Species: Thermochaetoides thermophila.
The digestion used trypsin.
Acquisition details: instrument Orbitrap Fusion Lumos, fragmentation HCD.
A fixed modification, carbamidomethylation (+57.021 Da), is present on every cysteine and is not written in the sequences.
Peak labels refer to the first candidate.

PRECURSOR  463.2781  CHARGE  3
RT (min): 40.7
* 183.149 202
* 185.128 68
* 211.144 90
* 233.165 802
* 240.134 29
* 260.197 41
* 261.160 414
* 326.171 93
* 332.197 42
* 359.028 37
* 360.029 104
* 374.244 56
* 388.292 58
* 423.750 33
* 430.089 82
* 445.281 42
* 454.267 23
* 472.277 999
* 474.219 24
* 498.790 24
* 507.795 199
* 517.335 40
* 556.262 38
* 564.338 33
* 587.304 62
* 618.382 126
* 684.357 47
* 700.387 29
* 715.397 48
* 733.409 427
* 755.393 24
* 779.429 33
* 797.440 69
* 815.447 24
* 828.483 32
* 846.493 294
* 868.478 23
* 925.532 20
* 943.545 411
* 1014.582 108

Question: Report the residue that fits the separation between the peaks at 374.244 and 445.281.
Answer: The two peaks differ by 71.037; this matches alanine (A), residue mass 71.037.

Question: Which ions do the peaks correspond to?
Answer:
- 260.197: y_2
- 388.292: y_3
- 517.335: y_4
- 618.382: y_5
- 733.409: y_6
- 846.493: y_7
- 423.750: y_7(2+)
- 943.545: y_8
- 472.277: y_8(2+)
- 1014.582: y_9
- 507.795: y_9(2+)
- 564.338: y_10(2+)
- 261.160: b_2
- 374.244: b_3
- 445.281: b_4
- 715.397: y_6-H2O
- 828.483: y_7-H2O
- 925.532: y_8-H2O
- 498.790: y_9-H2O(2+)
- 233.165: a_2
- 183.149: int PL-CO
- 185.128: int LA
- 211.144: int PL
- 326.171: int PLD
- 332.197: int FLA
- 474.219: int DTEK
- 556.262: int PLDTE
- 684.357: int PLDTEK

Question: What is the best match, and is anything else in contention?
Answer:
#1 LFLAPLDTEKLK 0.99

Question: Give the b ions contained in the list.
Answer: b2, b3 and b4.